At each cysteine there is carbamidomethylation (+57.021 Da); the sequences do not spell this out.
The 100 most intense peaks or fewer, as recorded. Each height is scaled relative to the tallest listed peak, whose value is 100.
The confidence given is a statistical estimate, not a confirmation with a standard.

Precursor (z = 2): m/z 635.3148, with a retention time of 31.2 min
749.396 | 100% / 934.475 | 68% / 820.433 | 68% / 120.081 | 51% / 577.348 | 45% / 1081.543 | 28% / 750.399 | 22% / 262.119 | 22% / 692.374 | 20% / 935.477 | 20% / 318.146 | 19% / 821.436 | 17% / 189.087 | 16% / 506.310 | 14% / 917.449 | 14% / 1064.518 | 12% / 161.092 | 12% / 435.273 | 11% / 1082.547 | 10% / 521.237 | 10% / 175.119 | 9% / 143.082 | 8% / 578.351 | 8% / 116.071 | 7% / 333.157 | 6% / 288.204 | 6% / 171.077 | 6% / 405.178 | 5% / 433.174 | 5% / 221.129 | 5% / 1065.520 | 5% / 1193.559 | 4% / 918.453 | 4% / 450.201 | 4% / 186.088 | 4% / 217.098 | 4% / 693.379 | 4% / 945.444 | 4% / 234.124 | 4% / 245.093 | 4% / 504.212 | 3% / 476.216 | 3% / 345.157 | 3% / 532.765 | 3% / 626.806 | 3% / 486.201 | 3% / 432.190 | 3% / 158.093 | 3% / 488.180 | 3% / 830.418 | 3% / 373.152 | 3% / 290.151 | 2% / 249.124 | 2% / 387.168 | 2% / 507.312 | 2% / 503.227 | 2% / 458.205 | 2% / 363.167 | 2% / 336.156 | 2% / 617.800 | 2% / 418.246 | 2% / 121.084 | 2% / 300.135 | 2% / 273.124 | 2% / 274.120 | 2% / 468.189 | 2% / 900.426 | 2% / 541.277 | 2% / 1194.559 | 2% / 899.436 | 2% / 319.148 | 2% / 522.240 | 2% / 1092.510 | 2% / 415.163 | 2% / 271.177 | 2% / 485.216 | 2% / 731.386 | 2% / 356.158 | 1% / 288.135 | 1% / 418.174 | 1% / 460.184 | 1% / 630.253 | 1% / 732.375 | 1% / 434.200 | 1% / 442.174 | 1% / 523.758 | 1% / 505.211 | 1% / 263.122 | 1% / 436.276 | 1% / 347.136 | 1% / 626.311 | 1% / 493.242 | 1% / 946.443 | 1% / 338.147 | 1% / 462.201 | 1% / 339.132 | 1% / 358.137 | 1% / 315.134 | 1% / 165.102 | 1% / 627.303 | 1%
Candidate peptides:
1. STFNAGDAAFLR (prob. 0.99)
Precursor mass error: +0.1 ppm
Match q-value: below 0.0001
Taxon: Ferrimicrobium acidiphilum
Precursor neutral mass: 1268.615 Da
Residues the ladder does not order: S1-T2
Labelled peaks: 120.081 [imm F]; 121.084 [imm F 13C]; 143.082 [AA internal]; 158.093 [y1-NH3]; 161.092 [a2]; 171.077 [b2-H2O]; 175.119 [y1]; 186.088 [NA internal]; 189.087 [b2]; 221.129 [TF-CO internal]; 234.124 [FN-CO internal]; 249.124 [TF internal]; 262.119 [FN internal]; 263.122 [FN internal 13C]; 271.177 [y2-NH3]; 288.204 [y2]; 290.151 [AAF internal]; 318.146 [b3-H2O]; 319.148 [b3-H2O 13C]; 333.157 [FNA internal]; 336.156 [b3]; 345.157 [TFN-H2O internal]; 358.137 [NAGD internal]; 363.167 [TFN internal]; 405.178 [DAAF internal]; 418.246 [y3-NH3]; 432.190 [b4-H2O]; 433.174 [b4-NH3]; 435.273 [y3]; 436.276 [y3 13C]; 450.201 [b4]; 493.242 [a5]; 503.227 [b5-H2O]; 504.212 [b5-NH3]; 505.211 [b5-NH3 13C]; 506.310 [y4]; 507.312 [y4 13C]; 521.237 [b5]; 522.240 [b5 13C]; 532.765 [y10-NH3²⁺]; 541.277 [y10²⁺]; 577.348 [y5]; 578.351 [y5 13C]; 626.311 [p-H2O²⁺]; 626.806 [p-NH3²⁺]; 627.303 [p-NH3²⁺ 13C]; 692.374 [y6]; 693.379 [y6 13C]; 731.386 [y7-H2O]; 732.375 [y7-NH3]; 749.396 [y7]; 750.399 [y7 13C]; 820.433 [y8]; 821.436 [y8 13C]; 917.449 [y9-NH3]; 918.453 [y9-NH3 13C]; 934.475 [y9]; 935.477 [y9 13C]; 1064.518 [y10-NH3]; 1065.520 [y10-NH3 13C]; 1081.543 [y10]; 1082.547 [y10 13C]

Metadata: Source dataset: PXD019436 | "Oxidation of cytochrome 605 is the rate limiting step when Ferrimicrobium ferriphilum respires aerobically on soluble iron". The sample was obtained from Ferrimicrobium acidiphilum DSM 19497. Recorded for this sample: strain: DSM 19497; material: cells. Cleaved with trypsin. MS2 spectra: HCD, acquired on Orbitrap Fusion.